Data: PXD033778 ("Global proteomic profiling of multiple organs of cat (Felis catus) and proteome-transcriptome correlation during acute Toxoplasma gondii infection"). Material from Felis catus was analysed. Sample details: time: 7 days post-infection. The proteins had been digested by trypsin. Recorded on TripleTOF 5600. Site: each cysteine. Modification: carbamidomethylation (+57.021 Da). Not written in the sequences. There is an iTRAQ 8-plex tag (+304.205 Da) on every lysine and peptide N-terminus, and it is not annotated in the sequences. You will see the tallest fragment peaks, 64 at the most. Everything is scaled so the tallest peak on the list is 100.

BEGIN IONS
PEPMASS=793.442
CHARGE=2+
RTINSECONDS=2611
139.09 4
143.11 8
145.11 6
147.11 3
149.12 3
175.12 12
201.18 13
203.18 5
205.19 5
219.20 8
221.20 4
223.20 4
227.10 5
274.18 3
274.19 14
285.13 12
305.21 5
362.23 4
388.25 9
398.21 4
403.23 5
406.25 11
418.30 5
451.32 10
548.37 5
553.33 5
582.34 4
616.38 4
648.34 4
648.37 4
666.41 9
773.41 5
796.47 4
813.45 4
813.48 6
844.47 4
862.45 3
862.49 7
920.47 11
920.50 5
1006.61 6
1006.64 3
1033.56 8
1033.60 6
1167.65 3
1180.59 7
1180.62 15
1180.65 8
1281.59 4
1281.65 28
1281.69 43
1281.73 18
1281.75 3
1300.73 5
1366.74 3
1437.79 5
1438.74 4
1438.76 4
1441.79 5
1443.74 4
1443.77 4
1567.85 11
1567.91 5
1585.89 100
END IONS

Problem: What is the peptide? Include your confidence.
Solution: TFLFLQEEVR [near certain, 99%]

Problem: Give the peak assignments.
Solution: y1 at 175.12, y2 at 274.19, cleaved tag at 305.21, y3 at 403.23, b1 at 406.25, b2 at 553.33, b3 at 666.41, y6 at 773.41, b4 at 813.48, y7 at 920.47, y8 at 1033.56, y9 at 1180.62, p at 1585.89

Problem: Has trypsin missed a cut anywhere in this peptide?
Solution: No missed cleavages.

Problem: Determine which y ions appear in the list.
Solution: y1, y2, y3, y6, y7, y8 and y9.

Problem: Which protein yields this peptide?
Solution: V-type proton ATPase subunit a (TCIRG1, A0ABI8AK42), residues 146 to 155.

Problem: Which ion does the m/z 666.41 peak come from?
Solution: m/z 666.41, ion b3, the first 3 residues (TFL), charge 1+.